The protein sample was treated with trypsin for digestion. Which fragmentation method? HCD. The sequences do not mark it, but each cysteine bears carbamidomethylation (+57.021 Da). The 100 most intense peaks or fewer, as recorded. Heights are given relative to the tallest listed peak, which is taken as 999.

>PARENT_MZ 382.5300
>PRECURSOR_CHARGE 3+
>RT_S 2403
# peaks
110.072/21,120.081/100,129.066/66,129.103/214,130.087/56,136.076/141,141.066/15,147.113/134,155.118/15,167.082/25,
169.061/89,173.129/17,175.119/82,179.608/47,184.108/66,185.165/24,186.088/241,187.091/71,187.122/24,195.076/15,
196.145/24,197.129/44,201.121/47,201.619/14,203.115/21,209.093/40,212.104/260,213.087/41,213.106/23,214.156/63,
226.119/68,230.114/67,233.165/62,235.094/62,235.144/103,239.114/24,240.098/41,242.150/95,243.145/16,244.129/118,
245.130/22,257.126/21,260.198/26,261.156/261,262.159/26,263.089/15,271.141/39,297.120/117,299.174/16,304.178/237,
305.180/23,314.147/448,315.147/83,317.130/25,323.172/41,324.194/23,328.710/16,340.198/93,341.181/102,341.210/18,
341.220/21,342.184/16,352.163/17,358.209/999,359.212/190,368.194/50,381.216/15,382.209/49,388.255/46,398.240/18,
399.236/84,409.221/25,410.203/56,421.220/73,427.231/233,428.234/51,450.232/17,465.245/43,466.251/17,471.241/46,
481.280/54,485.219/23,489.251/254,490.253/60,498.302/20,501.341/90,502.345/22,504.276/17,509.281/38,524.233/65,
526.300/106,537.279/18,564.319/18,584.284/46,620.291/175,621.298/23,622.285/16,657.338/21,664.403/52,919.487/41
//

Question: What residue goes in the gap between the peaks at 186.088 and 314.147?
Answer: Peak-to-peak difference 128.059; matches glutamine (Q), residue mass 128.059.

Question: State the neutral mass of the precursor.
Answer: That works out to 1144.568 Da: (m/z − 1.00728) × 3.

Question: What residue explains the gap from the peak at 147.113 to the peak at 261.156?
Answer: The interval measures 114.043 and matches asparagine (N), residue mass 114.043.

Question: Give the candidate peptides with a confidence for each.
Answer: GQQLVMMPNK
Assignment confidence: fairly confident

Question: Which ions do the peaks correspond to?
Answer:
y(1)+ +K	147.113
y(2)+ +N	261.156
y(3)+ +P	358.209
y(3)++	179.608
y(4)+ +M	489.251
y(4)++	245.130
y(5)+ +M	620.291
b(2)+ +GQ	186.088
b(3)+ +Q	314.147
b(4)+ +L	427.231
b(5)+ +V	526.300
b(6)+ +M	657.338
y(1)-H2O+	129.103
y(1)-NH3+	130.087
y(2)-H2O+	243.145
y(2)-NH3+	244.129
y(3)-H2O+	340.198
y(3)-NH3+	341.181
y(4)-H2O+	471.241
b(2)-NH3+	169.061
b(3)-NH3+	297.120
b(4)-H2O+	409.221
b(4)-NH3+	410.203
a(4)+	399.236
a(5)+	498.302
internal PN-CO	184.108
internal PN	212.104
internal QL-CO	214.156
internal MM-CO	235.094
internal QL	242.150
internal QQ	257.126
internal MM	263.089
internal QLV	341.220
b(2)+ 13C	187.091
internal PN 13C	213.106
y(2)+ 13C	262.159
b(3)+ 13C	315.147
y(3)-NH3+ 13C	342.184
y(3)+ 13C	359.212
b(4)+ 13C	428.234
y(4)+ 13C	490.253
y(5)+ 13C	621.298

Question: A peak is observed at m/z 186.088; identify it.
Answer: m/z 186.088, ion b(2)+, the first 2 residues (GQ), charge 1+.

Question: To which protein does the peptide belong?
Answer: Eukaryotic peptide chain release factor GTP-binding subunit ERF3B (GSPT2, Q8IYD1), residues 458 to 467; number of other genes with the same peptide: 1.

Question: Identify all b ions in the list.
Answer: b2, b3, b4, b5 and b6.

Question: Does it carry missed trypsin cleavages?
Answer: No missed sites.